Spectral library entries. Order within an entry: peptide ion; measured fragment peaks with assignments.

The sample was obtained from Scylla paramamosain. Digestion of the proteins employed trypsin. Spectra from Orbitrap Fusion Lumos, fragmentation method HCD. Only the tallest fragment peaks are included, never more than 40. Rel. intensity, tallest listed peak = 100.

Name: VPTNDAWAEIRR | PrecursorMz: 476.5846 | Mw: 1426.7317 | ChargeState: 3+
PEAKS
m_z=110.07, abundance=100
m_z=120.08, abundance=66
m_z=127.09, abundance=14
m_z=129.10, abundance=24
m_z=136.08, abundance=46
m_z=147.11, abundance=12
m_z=158.09, abundance=11, assignment=y1-NH3
m_z=159.09, abundance=20, assignment=immonium W
m_z=171.11, abundance=21
m_z=175.12, abundance=81, assignment=y1
m_z=178.30, abundance=12
m_z=180.10, abundance=14
m_z=203.09, abundance=12
m_z=207.11, abundance=11
m_z=221.10, abundance=15
m_z=222.66, abundance=11, assignment=y3^2
m_z=231.09, abundance=27
m_z=235.12, abundance=13
m_z=246.16, abundance=14
m_z=251.14, abundance=21
m_z=253.17, abundance=19
m_z=255.15, abundance=17
m_z=279.13, abundance=12
m_z=288.20, abundance=13
m_z=331.12, abundance=14, assignment=internal-TND
m_z=366.16, abundance=71
m_z=368.19, abundance=16
m_z=385.22, abundance=11
m_z=415.74, abundance=11, assignment=y6^2
m_z=439.23, abundance=19
m_z=451.25, abundance=59, assignment=y7^2
m_z=508.77, abundance=13, assignment=y8^2
m_z=565.79, abundance=31, assignment=y9^2
m_z=586.37, abundance=30
m_z=616.31, abundance=70, assignment=y10^2
m_z=627.36, abundance=28, assignment=y5-NH3
m_z=644.38, abundance=11, assignment=y5
m_z=664.84, abundance=12, assignment=y11^2
m_z=673.41, abundance=17
m_z=813.44, abundance=21, assignment=y6-NH3
Confidence: almost certain, 99%

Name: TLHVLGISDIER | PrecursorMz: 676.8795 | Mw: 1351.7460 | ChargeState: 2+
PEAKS
m_z=101.07, abundance=9
m_z=110.07, abundance=84, assignment=immonium H
m_z=120.08, abundance=28
m_z=127.09, abundance=12
m_z=129.10, abundance=15
m_z=136.08, abundance=29
m_z=143.12, abundance=8
m_z=147.11, abundance=7
m_z=148.08, abundance=11
m_z=158.09, abundance=9, assignment=y1-NH3
m_z=169.13, abundance=9
m_z=175.12, abundance=55, assignment=y1
m_z=176.07, abundance=6
m_z=178.30, abundance=9
m_z=187.14, abundance=16, assignment=a2
m_z=193.10, abundance=13
m_z=201.12, abundance=7, assignment=internal-IS
m_z=209.14, abundance=39, assignment=internal-HV-CO
m_z=237.13, abundance=22, assignment=internal-HV
m_z=251.15, abundance=10, assignment=internal-LH
m_z=286.12, abundance=9
m_z=290.16, abundance=8
m_z=304.13, abundance=18
m_z=322.19, abundance=59
m_z=332.21, abundance=11
m_z=334.19, abundance=12, assignment=b3-H2O
m_z=352.20, abundance=69, assignment=b3
m_z=417.25, abundance=34, assignment=y3
m_z=451.27, abundance=9, assignment=b4
m_z=486.26, abundance=7
m_z=574.27, abundance=8
m_z=619.30, abundance=9, assignment=y5
m_z=688.32, abundance=17
m_z=789.41, abundance=47, assignment=y7
m_z=801.40, abundance=13
m_z=855.47, abundance=7
m_z=902.50, abundance=100, assignment=y8
m_z=985.48, abundance=15
m_z=1001.56, abundance=60, assignment=y9
m_z=1138.62, abundance=10, assignment=y10
Confidence: almost certain, 99%